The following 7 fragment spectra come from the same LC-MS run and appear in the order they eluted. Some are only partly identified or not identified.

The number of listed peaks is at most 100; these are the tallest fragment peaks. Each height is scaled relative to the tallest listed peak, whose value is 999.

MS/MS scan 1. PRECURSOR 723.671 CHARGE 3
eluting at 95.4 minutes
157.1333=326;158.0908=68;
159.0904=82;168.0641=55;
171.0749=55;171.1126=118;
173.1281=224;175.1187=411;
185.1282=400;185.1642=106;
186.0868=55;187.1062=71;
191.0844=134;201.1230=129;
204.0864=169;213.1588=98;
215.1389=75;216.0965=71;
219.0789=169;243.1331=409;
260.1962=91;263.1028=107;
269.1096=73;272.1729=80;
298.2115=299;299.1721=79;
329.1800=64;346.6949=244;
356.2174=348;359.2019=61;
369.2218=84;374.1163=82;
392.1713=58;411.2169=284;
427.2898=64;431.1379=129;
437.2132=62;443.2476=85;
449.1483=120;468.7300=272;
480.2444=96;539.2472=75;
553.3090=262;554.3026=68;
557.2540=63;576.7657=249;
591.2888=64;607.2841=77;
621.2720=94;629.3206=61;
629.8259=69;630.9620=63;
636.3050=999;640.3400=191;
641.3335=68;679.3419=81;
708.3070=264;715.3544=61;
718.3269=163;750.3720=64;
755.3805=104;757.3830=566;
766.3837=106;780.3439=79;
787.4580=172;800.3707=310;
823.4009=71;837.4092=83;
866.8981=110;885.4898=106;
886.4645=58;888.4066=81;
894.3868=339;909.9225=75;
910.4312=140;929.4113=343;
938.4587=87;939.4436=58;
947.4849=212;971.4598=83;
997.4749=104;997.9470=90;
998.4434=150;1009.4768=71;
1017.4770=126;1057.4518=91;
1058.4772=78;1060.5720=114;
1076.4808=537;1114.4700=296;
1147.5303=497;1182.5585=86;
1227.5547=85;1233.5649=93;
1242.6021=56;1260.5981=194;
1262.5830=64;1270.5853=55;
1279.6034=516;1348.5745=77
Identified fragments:
175.1187,y1 +R
437.2132,y3 +FD
346.6949,y5++ +VR
411.2169,y6++ +E
468.7300,y7++ +D
576.7657,y9++ +TD
718.3269,y12++ +PAD
636.3050,y16+++
263.1028,b2 +FD
1017.4770,b9
1348.5745,b12 +TDD
866.8981,b15++ +EVR
997.9470,b17++ +FD
158.0908,y1-NH3
909.9225,y15-NH3++
910.4312,y15-NH3++ 13C
998.4434,b17++ 13C
Assignment: FDAPFRPADTDDEVRFDR
ID confidence: highly likely, 90%
Competing matches: none in contention
Calculated monoisotopic mass: 2167.9923 Da
Matched intensity: 23%
Source protein: Metabotropic glutamate receptor 2 (Grm2, Q14BI2)
Residues the ladder does not order: F1-D2, A3-R6, P7-D9, T10-D11, V14-R15, F16-D17

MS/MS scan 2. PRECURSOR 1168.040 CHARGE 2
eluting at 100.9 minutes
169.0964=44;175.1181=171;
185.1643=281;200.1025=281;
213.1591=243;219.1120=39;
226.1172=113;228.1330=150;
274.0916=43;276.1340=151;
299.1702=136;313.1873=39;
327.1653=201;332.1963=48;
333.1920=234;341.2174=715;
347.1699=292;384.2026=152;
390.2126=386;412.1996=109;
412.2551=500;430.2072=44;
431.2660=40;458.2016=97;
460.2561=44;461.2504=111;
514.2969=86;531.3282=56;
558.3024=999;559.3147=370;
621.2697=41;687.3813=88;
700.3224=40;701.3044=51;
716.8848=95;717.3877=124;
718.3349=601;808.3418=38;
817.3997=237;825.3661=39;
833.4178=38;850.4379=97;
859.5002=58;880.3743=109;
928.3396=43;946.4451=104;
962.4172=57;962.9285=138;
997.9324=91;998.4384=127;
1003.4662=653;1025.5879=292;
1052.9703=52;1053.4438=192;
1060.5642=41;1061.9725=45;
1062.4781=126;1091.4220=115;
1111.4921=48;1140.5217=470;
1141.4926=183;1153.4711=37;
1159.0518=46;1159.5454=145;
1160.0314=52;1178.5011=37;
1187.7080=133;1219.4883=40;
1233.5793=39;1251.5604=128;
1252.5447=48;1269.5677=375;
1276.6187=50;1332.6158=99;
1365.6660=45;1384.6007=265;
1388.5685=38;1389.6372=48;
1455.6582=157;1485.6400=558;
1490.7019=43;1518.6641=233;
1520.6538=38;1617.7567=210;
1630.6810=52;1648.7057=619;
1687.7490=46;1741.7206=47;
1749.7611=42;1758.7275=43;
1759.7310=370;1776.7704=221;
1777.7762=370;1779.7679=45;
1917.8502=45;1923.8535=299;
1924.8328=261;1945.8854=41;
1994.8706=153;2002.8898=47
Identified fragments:
175.1181,y1 +R
1518.6641,y13
1617.7567,y14 +V
1777.7762,y15 +C[+57.0215]
299.1702,b3 +GLQ
430.2072,b4 +M
558.3024,b5 +K
718.3349,b6 +C[+57.0215]
817.3997,b7 +V
1389.6372,b11
1490.7019,b12 +T
1759.7310,y15-H2O
880.3743,y15-H2O++
412.1996,b4-H2O
700.3224,b6-H2O
701.3044,b6-NH3
946.4451,b8-H2O
1003.4662,b18-H2O++
1159.0518,precursor-H2O++
1159.5454,precursor-NH3++
Assignment: GLQMKC[+57.0215]VFC[+57.0215]HKTGATSGC[+57.0215]HR
ID confidence: highly likely, 90%
Competing matches: none in contention
Calculated monoisotopic mass: 2334.0602 Da
Matched intensity: 29%
Source protein: Histone-lysine N-methyltransferase 2C (Kmt2c, Q8BRH4)
Residues the ladder does not order: G1-Q3, F8-K11, G13-H19

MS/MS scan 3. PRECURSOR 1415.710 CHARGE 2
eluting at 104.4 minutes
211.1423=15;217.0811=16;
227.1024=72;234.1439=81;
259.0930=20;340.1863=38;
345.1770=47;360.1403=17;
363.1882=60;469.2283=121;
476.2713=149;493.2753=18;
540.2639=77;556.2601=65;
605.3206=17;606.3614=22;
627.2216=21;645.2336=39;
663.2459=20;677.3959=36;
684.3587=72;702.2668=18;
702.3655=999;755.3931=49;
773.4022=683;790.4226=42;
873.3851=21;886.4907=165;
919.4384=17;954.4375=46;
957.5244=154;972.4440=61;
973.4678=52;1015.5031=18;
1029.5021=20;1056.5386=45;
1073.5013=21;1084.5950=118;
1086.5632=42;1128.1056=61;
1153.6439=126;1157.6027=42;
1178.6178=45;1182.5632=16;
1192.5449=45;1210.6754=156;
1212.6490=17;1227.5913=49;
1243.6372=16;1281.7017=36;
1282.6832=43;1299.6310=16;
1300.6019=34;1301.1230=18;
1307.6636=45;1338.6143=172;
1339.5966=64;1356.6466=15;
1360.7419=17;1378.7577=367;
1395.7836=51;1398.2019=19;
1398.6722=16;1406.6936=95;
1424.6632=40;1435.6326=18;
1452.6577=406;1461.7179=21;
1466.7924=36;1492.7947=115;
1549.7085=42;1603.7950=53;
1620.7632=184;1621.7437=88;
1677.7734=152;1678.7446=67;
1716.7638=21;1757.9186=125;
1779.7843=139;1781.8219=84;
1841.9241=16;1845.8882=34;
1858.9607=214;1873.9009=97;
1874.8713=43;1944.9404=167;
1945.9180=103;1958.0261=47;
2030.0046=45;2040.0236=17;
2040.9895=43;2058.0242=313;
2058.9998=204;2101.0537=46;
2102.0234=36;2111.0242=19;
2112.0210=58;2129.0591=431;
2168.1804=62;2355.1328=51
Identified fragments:
234.1439,y2 +SK
363.1882,y3 +E
476.2713,y4 +L
605.3206,y5 +E
702.3655,y6 +P
773.4022,y7 +A
886.4907,y8 +I
957.5244,y9 +A
1153.6439,y11 +PV
1210.6754,y12 +G
1281.7017,y13 +A
1378.7577,y14 +P
1492.7947,y15 +N
1757.9186,y17 +HQ
1858.9607,y18 +T
1958.0261,y19 +V
2168.1804,y21 +PL
1084.5950,y21++
1128.1056,y22++ +S
1178.6178,y23++ +T
1307.6636,y25++ +EE
217.0811,b2 +SE
663.2459,b6
873.3851,b8 +PL
972.4440,b9 +V
1073.5013,b10 +T
1338.6143,b12 +HQ
1452.6577,b13 +N
1549.7085,b14 +P
1620.7632,b15 +A
1677.7734,b16 +G
1873.9009,b18 +PV
1944.9404,b19 +A
2058.0242,b20 +I
1029.5021,b20++
2129.0591,b21 +A
2355.1328,b23 +PE
345.1770,y3-H2O
684.3587,y6-H2O
755.3931,y7-H2O
1360.7419,y14-H2O
1841.9241,y18-NH3
645.2336,b6-H2O
954.4375,b9-H2O
1192.5449,b11-H2O
1435.6326,b13-NH3
2040.0236,b20-H2O
2040.9895,b20-NH3
2111.0242,b21-H2O
2112.0210,b21-NH3
1424.6632,a13
1845.8882,a18
2030.0046,a20
2101.0537,a21
1406.6936,precursor-H2O++
211.1423,internal-PL
227.1024,internal-PE
259.0930,internal-EE
340.1863,internal-PEL
360.1403,internal-EET
469.2283,internal-PELE
493.2753,internal-PAGPVA
556.2601,internal-PELES
Assignment: SEEETSPLVTHQNPAGPVAIAPELESK
ID confidence: almost certain, 99%
Competing matches: none in contention
Calculated monoisotopic mass: 2829.4032 Da
Matched intensity: 81%
Source protein: Neutral amino acid transporter A (Slc1a4, O35874)
Residues the ladder does not order: S1-E2, P7-L8, H11-Q12, P17-V18, S26-K27

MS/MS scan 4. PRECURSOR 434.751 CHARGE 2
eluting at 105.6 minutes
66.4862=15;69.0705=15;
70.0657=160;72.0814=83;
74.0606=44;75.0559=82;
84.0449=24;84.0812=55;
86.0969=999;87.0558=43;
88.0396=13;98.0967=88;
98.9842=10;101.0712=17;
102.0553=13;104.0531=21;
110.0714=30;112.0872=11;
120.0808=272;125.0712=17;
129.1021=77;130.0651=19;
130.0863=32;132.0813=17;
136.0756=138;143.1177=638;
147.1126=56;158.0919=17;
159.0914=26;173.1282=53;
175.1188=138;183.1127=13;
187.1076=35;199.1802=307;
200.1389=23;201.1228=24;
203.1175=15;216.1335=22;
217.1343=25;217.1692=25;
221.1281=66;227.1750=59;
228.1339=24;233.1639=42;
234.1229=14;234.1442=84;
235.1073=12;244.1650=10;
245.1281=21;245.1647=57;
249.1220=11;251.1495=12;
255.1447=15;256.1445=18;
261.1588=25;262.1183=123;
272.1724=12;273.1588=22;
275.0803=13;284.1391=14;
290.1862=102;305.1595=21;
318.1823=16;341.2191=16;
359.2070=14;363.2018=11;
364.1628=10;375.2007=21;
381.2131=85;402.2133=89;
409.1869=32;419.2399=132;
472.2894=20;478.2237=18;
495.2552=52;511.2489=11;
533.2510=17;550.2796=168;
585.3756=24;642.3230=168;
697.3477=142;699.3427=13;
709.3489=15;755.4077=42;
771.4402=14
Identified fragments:
147.1126,y1 +K
234.1442,y2 +S
381.2131,y3 +F
495.2552,y4 +N
642.3230,y5 +F
755.4077,y6 +L
227.1750,b2 +LL
129.1021,y1-H2O
130.0863,y1-NH3
216.1335,y2-H2O
363.2018,y3-H2O
478.2237,y4-NH3
199.1802,a2
375.2007,internal-LFN
409.1869,internal-FNF
84.0812,Imm-K-NH3
86.0969,Imm-L/I
87.0558,Imm-N
120.0808,Imm-F
Assignment: LLFNFSK
ID confidence: almost certain, 99%
Competing matches: none in contention
Calculated monoisotopic mass: 867.4854 Da
Matched intensity: 43%
Source protein: Electrogenic sodium bicarbonate cotransporter 1 (Slc4a4, O88343)
Residues the ladder does not order: none

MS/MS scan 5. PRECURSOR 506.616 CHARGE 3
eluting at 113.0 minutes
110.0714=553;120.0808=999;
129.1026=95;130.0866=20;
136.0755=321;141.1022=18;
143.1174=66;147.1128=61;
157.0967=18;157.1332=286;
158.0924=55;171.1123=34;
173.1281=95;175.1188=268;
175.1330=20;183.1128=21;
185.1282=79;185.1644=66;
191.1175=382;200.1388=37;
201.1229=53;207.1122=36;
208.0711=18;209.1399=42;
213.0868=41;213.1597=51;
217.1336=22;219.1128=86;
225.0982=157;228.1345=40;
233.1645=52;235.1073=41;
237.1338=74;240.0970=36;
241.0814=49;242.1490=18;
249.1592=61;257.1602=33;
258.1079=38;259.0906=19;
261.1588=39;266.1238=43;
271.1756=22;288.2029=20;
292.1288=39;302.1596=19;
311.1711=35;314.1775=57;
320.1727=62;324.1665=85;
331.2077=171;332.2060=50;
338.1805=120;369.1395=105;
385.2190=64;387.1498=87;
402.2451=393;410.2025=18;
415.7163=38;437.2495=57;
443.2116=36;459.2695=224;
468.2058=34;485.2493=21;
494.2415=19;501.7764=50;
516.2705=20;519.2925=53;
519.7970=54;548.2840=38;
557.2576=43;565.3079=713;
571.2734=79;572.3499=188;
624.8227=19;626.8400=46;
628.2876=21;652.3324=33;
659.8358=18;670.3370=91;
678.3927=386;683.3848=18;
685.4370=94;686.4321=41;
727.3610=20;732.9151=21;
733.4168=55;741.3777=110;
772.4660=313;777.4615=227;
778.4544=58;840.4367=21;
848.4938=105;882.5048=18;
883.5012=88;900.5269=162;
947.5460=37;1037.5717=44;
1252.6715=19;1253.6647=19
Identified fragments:
147.1128,y1 +K
261.1588,y2 +N
777.4615,y6
628.2876,b5
741.3777,b6 +L
129.1026,y1-H2O
130.0866,y1-NH3
519.2925,y4-NH3
240.0970,b2-NH3
120.0808,Imm-F
Assignment: QQLEELQLFKNK
ID confidence: more likely than not, 75%
Competing matches: none in contention

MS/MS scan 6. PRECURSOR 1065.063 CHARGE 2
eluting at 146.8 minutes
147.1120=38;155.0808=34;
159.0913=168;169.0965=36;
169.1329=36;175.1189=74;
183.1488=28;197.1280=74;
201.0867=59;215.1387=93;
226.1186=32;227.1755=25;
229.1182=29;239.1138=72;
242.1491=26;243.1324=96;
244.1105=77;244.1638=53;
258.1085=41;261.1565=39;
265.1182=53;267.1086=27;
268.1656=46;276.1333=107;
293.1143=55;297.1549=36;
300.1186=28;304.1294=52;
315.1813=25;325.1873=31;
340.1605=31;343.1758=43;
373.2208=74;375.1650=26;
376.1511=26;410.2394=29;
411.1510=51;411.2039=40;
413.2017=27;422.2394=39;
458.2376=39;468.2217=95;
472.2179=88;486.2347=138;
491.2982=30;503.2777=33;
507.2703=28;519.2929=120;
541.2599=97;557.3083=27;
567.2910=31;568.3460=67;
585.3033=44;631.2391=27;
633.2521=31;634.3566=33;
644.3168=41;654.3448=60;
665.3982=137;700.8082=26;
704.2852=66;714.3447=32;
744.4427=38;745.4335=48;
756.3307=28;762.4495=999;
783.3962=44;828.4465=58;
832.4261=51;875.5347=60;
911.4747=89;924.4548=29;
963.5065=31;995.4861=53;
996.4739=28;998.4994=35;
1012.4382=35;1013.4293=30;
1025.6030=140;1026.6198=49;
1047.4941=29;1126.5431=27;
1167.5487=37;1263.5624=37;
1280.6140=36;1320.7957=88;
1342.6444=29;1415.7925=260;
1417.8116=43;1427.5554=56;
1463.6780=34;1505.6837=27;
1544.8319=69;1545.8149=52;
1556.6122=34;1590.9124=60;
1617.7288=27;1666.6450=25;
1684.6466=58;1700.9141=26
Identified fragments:
147.1120,y1 +K
244.1638,y2 +P
568.3460,y5 +PNL
665.3982,y6 +P
762.4495,y7 +P
875.5347,y8 +I
1415.7925,y13
1544.8319,y14 +E
1700.9141,y16 +GV
243.1324,b2 +EI
486.2347,b4 +WG
585.3033,b5 +V
714.3447,b6 +E
1126.5431,b10
411.2039,b3-H2O
468.2217,b4-H2O
567.2910,b5-H2O
215.1387,a2
458.2376,a4
557.3083,a5
229.1182,internal-VE
242.1491,internal-LQ
300.1186,internal-PSD
325.1873,internal-PNL
343.1758,internal-WGV
413.2017,internal-VEPS
422.2394,internal-PPNL
472.2179,internal-WGVE
519.2929,internal-PPPNL
541.2599,internal-PSDLQ
654.3448,internal-PSDLQI
159.0913,Imm-W
Assignment: EIWGVEPSDLQIPPPNLPK
ID confidence: almost certain, 99%
Competing matches: none in contention
Calculated monoisotopic mass: 2128.1205 Da
Matched intensity: 51%
Source protein: Glycogen phosphorylase, brain form (Pygb, Q8CI94)
Residues the ladder does not order: E1-I2, P7-L10, P15-L17

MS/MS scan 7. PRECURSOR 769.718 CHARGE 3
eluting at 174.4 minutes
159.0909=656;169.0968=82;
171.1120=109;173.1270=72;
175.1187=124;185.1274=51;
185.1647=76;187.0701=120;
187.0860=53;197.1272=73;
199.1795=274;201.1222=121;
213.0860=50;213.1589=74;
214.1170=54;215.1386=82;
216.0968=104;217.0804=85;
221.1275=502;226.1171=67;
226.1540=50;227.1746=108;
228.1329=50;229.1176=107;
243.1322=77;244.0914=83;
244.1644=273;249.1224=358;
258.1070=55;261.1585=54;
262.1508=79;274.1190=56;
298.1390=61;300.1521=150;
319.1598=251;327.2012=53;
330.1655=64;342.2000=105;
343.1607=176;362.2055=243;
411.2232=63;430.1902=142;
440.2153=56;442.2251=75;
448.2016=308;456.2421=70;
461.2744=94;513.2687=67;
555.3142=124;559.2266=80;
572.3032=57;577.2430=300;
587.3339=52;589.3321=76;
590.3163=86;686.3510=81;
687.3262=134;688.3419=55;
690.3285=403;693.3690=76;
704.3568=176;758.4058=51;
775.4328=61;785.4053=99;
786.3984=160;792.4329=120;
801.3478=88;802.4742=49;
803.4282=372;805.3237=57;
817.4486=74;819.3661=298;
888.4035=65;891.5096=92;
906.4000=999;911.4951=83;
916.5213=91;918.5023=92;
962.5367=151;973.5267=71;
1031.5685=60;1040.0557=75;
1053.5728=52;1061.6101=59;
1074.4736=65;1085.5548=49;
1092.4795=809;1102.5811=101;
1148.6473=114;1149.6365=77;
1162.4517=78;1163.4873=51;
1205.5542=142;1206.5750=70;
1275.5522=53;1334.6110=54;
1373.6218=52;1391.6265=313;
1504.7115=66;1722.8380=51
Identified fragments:
319.1598,y3 +GDK
448.2016,y4 +E
577.2430,y5 +E
690.3285,y6 +L
819.3661,y7 +E
906.4000,y8 +S
1092.4795,y9 +W
1205.5542,y10 +I
1334.6110,y11 +E
1391.6265,y12 +G
1504.7115,y13 +I
249.1224,b2 +TF
362.2055,b3 +L
461.2744,b4 +V
590.3163,b5 +E
704.3568,b6 +N
803.4282,b7 +V
973.5267,b9 +IG
1102.5811,b10 +E
430.1902,y4-H2O
1074.4736,y9-H2O
1373.6218,y12-H2O
572.3032,b5-H2O
686.3510,b6-H2O
687.3262,b6-NH3
786.3984,b7-NH3
1085.5548,b10-NH3
221.1275,a2
775.4328,a7
171.1120,internal-IG
185.1647,internal-LV-CO
187.0701,internal-GE
201.1222,internal-VE-CO
213.1589,internal-LV
214.1170,internal-NV
215.1386,internal-EI-CO
216.0968,internal-EN-CO
217.0804,internal-SE
229.1176,internal-VE
243.1322,internal-EI
244.0914,internal-EN
261.1585,internal-FL
274.1190,internal-WS
300.1521,internal-IGE
327.2012,internal-NVI
330.1655,internal-SEL
342.2000,internal-LVE
343.1607,internal-VEN
442.2251,internal-VENV
456.2421,internal-LVEN
159.0909,Imm-W
Assignment: TFLVENVIGEIWSELEEGDK
ID confidence: almost certain, 99%
Competing matches: none in contention
Calculated monoisotopic mass: 2306.1318 Da
Matched intensity: 70%
Source protein: Heat shock 70 kDa protein 12A (Hspa12a, Q8K0U4)
Residues the ladder does not order: T1-F2, G18-K20

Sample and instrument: The biological source of the sample is Mus musculus. Protease: trypsin. Mass spectrometer Q Exactive Plus, fragmentation HCD.